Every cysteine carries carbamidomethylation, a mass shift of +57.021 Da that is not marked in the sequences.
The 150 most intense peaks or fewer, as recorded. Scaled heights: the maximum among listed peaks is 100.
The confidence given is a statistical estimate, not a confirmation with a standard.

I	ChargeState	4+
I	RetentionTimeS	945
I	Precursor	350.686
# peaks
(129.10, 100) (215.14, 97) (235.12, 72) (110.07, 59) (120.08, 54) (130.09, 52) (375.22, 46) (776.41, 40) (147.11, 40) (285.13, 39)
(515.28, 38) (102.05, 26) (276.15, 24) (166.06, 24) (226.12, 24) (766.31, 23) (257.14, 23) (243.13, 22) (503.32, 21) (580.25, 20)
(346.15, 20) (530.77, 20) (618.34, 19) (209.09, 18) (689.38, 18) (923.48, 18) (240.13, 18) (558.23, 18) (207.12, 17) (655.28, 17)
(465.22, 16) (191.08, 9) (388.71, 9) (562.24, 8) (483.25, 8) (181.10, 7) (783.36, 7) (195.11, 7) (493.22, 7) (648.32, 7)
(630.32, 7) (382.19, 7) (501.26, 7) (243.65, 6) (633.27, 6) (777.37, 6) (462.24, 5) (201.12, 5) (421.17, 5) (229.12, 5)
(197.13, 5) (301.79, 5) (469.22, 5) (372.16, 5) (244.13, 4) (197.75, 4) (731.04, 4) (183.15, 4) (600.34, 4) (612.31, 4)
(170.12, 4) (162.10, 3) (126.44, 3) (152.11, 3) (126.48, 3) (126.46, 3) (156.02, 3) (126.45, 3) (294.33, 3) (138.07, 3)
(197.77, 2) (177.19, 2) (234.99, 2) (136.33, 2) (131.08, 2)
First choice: LEPHFSADKVEK - secure
PTMs: none; Calculated mass: 1398.7143 Da; Explained intensity: 68%; Cleavages seen: 10 of 11; Neutral mass: 1398.715 Da; Peptide ends: one end was not made by the enzyme
Peaks accounted for: 129.10 -> y1-H2O, 215.14 -> a2, 235.12 -> int PH, 110.07 -> immonium H, 120.08 -> immonium F, 130.09 -> y1-NH3, 375.22 -> y3, 776.41 -> y7, 147.11 -> y1, 285.13 -> int HF, 276.15 -> y2, 257.14 -> int HF-CO, 243.13 -> b2, 503.32 -> y4, 530.77 -> y9++, 618.34 -> y5, 689.38 -> y6, 923.48 -> y8, 207.12 -> int PH-CO, 655.28 -> int PHFSAD, 388.71 -> y7++, 382.19 -> int PHF, 243.65 -> y4-NH3++, 462.24 -> y8++, 201.12 -> int VE-CO, 421.17 -> int FSAD, 229.12 -> int VE, 469.22 -> int PHFS, 372.16 -> int HFS, 244.13 -> int DK, 600.34 -> y5-H2O

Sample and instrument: The sample was sourced from Sordaria macrospora. Recorded for this sample: strain: R19027 (wild type); genotype: wild type; genome: PRJNA391581; material: mycelium; time: 7 days; medium: BMM liquid medium; method: trypsin digestion, pH 8. The digest was prepared with trypsin.